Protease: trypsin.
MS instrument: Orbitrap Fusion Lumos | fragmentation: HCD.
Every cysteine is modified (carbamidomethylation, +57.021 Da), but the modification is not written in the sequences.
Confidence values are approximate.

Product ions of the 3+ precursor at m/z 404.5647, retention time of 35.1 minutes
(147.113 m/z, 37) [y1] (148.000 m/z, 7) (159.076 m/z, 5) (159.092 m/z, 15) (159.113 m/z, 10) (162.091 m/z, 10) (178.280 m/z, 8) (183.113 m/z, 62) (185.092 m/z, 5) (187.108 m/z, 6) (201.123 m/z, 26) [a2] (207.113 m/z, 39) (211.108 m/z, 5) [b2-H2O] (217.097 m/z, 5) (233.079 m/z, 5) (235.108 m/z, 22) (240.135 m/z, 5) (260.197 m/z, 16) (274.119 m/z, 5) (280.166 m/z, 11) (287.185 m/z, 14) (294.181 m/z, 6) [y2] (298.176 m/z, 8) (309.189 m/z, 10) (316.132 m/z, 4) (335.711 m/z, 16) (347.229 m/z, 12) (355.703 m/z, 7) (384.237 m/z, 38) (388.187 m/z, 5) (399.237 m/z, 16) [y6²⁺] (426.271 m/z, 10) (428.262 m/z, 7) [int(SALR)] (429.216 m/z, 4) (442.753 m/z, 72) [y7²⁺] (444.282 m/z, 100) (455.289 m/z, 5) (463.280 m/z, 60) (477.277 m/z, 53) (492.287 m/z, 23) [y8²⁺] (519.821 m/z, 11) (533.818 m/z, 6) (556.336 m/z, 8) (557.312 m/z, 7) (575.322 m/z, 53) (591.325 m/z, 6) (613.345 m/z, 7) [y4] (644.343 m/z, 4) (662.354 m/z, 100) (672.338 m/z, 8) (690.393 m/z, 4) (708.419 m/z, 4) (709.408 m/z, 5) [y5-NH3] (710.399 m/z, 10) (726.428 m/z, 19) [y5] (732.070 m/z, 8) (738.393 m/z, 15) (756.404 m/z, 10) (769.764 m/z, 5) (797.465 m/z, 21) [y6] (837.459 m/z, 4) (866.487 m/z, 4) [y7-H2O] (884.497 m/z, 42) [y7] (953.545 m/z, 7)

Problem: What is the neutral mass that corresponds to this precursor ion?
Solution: Multiplying (m/z − 1.00728) by 3 gives a neutral mass of 1210.672 Da.

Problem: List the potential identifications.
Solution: EVVSALRYFK (0.99)
Probable second peptide in the scan: FSMPSLK [z=2] - b2 235.108, y2 260.197, y3 347.229, y4 444.282, y5 575.322, y6 662.354